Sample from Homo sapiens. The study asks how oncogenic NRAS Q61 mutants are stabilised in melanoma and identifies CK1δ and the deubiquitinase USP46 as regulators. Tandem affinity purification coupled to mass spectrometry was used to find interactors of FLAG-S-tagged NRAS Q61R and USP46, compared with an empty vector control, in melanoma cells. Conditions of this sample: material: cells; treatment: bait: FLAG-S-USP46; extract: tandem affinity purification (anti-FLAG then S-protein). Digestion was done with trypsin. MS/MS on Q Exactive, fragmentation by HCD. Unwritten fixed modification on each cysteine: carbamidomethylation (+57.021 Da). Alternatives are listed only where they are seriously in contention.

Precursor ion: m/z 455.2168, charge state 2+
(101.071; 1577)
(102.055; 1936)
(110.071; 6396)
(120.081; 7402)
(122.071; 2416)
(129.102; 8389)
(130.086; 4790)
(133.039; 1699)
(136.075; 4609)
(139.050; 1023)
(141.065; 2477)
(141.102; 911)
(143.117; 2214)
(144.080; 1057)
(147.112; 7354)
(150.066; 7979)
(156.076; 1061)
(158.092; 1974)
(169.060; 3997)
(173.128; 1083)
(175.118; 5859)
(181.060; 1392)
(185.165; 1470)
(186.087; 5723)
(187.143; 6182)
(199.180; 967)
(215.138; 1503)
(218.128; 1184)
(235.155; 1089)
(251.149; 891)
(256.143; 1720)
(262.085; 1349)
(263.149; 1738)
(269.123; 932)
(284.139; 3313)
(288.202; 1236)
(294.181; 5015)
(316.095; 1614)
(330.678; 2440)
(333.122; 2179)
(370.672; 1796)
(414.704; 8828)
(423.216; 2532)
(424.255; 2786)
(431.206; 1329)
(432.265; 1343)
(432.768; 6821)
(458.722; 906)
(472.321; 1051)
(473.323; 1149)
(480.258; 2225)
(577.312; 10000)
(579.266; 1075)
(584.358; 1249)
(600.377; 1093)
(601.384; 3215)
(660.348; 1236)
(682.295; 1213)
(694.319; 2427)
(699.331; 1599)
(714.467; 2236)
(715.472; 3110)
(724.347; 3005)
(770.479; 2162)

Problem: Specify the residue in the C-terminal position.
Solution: Lysine (K).

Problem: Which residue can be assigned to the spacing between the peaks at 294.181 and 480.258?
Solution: The difference is 186.077, which corresponds to tryptophan (W), residue mass 186.079.

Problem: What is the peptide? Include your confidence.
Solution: ANM(ox)PWFK (prob. 99%)

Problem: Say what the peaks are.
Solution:
120.081,F immonium
129.102,y1-H2O
130.086,y1-NH3
147.112,y1
158.092,a2
169.060,b2-NH3
186.087,b2
269.123,b3-CH4SO
294.181,y2
316.095,b3-NH3
333.122,b3
423.216,precursor-CH4SO^2
431.206,internal PWF
480.258,y3
577.312,y4
660.348,y5-CH4SO
724.347,y5